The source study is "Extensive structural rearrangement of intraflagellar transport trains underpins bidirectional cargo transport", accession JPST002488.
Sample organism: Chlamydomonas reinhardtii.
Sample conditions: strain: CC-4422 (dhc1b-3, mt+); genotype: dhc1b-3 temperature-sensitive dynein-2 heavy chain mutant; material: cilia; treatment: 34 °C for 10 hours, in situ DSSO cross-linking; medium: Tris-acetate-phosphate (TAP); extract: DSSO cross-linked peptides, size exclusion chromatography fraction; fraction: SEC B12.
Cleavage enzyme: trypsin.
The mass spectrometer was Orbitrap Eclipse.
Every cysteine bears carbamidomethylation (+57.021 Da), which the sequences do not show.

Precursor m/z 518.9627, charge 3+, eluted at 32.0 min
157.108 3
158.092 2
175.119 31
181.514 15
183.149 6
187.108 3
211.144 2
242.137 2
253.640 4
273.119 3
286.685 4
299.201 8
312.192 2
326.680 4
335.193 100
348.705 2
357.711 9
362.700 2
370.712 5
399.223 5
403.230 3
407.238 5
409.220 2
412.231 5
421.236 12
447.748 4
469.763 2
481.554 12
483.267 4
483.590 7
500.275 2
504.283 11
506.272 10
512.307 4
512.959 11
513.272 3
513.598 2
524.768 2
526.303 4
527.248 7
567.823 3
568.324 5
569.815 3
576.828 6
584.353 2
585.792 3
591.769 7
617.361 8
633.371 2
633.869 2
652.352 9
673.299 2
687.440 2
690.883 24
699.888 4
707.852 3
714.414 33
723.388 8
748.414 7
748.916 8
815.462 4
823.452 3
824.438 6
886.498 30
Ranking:
- RRLGADATPLTIDR - 99%
Modified residues: none
Formula: C65H115N23O21
Error: +1.6 ppm
Protein: Flagellar associated protein (CHLRE_05g245701v5, A0A2K3DS96)
Location: 1025-1038
Protein's organism: Chlamydomonas reinhardtii
Observed mass: 1553.866 Da
Stretches of unproven order: L3-D6
Fragment assignments: 175.119 is y1; 403.230 is y3; 504.283 is y4; 617.361 is y5; 714.414 is y6; 357.711 is y6++; 815.462 is y7; 886.498 is y8; 699.888 is y13++; 157.108 is b2++; 335.193 is b6++; 370.712 is b7++; 421.236 is b8++; 469.763 is b9++; 526.303 is b10++; 576.828 is b11++; 633.371 is b12++; 690.883 is b13++; 158.092 is y1-NH3; 273.119 is y2-NH3; 348.705 is y6-H2O++; 652.352 is b6-NH3; 326.680 is b6-NH3++; 723.388 is b7-NH3; 823.452 is b8-H2O; 824.438 is b8-NH3; 412.231 is b8-H2O++; 567.823 is b11-H2O++; 512.959 is parent-H2O+++; 183.149 is internal PL-CO; 211.144 is internal PL; 312.192 is internal TPL; 633.869 is b12++ 13C